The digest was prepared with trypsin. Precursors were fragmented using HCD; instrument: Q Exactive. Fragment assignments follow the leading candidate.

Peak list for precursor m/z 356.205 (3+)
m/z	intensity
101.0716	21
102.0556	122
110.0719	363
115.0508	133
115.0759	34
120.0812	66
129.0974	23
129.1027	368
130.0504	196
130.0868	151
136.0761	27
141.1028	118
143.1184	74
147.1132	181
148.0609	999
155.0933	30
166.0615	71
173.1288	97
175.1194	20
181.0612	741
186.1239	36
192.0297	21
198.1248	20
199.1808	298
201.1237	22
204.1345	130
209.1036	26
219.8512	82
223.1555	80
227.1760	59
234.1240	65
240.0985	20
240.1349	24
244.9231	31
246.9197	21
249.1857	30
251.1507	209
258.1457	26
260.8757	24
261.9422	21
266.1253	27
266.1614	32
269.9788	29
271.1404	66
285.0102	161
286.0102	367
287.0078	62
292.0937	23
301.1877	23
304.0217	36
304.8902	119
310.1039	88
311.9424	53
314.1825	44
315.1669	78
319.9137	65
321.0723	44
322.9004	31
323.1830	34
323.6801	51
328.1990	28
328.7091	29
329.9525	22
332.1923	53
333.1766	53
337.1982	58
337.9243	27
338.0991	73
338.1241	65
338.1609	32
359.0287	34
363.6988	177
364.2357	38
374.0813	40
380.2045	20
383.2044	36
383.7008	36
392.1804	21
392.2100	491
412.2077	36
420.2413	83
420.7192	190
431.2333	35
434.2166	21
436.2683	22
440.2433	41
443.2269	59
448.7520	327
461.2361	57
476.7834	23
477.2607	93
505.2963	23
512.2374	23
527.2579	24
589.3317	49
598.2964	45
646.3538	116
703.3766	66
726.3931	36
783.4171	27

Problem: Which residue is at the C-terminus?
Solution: K, lysine.

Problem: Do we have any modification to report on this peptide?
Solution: Yes. To be listed: a diglycine remnant of ubiquitin on K4.

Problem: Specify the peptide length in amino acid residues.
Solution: It has 8 residues.

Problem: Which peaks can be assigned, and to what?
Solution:
y1 +K 147.1132
y2 +G 204.1345
y3 +Q 332.1923
y4 +E 461.2361
y5 +K[+114.0429] 703.3766
y6^2 +H 420.7192
y7^2 +L 477.2607
b2 +IL 227.1760
b3 +H 364.2357
y1-H2O 129.1027
y1-NH3 130.0868
y2-H2O 186.1239
y3-H2O 314.1825
y3-NH3 315.1669
y4-H2O 443.2269
y6-NH3^2 412.2077
a2 199.1808
imm. Q 101.0716
imm. E 102.0556
imm. H 110.0719

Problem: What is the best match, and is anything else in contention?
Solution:
  ILHK[+114.0429]EQGK (confidence 99%)

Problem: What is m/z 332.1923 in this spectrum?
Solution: The signal at m/z 332.1923 corresponds to y3, namely the last 3 residues (QGK), charge 1+.

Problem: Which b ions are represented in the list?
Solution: b2 and b3.

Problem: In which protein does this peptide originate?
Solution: Lysosomal dipeptide transporter MFSD1 (MFSD1, Q9H3U5), residues 242 to 249.